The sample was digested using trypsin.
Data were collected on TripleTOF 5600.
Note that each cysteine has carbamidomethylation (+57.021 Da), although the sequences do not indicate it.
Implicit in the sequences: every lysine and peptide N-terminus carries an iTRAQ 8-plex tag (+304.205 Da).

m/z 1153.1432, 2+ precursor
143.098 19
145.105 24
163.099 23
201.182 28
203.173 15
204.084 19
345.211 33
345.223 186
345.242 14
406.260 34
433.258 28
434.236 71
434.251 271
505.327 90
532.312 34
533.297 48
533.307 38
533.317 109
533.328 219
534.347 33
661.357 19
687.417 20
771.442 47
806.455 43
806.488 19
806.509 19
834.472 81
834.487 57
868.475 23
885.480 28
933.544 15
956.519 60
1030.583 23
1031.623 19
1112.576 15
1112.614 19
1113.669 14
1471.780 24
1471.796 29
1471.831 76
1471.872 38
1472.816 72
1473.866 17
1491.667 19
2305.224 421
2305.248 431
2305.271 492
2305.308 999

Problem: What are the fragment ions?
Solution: y3 at 345.22 | y7 at 771.44 | y8 at 885.48 | y9 at 956.52 | y11 at 1112.61 | y14 at 1471.80 | b1 at 434.25 | b2 at 533.33 | b5 at 834.47 | b7 at 1030.58 | a1 at 406.26 | a2 at 505.33 | p at 2305.25

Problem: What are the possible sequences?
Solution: EVPGFPVYGVANPTIDGIR (confident)